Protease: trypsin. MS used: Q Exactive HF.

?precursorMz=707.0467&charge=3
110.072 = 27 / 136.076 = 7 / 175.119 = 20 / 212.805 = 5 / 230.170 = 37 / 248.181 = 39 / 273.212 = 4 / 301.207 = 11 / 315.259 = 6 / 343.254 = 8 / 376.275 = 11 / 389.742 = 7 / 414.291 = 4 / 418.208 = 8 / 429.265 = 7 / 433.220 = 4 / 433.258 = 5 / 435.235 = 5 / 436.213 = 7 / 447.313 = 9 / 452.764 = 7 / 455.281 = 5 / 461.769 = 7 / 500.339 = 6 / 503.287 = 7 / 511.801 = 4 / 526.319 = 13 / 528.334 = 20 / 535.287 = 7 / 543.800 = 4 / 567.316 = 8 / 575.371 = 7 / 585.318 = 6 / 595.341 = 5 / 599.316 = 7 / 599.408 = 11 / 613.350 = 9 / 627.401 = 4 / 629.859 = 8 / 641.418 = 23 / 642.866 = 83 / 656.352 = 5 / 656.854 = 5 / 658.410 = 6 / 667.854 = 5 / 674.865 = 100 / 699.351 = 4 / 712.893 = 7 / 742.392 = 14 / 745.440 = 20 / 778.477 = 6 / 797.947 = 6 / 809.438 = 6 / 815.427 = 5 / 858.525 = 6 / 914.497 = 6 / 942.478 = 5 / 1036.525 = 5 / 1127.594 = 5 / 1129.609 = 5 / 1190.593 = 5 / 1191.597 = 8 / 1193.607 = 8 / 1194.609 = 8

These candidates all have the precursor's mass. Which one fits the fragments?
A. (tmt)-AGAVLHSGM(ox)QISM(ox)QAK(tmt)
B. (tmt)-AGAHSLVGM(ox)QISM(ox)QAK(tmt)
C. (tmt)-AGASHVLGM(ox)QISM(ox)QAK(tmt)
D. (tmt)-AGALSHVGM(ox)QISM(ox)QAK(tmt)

Choice A, (tmt)-AGAVLHSGM(ox)QISM(ox)QAK(tmt). Looking at matched b and y ions, we get 14 for A, 10 for B, 10 for C and 10 for D.

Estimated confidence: high, 99%
Assigned peaks: 230.170 (tag ion), 110.072 (Imm-H), 641.418 (b5+), 528.334 (b4+), 745.440 (y5-CH4SO+), 301.207 (b1+), 376.275 (y1+), 447.313 (y2+), 389.742 (b6++), 599.316 (b10++), 461.769 (b8++), 575.371 (y3+), 452.764 (b8-H2O++), 429.265 (b3+), 535.287 (b9++), 658.410 (y4-CH4SO+), 778.477 (b6+), 500.339 (a4+), 809.438 (y5+), 858.525 (y6-CH4SO+), 433.258 (b7++), 273.212 (a1+)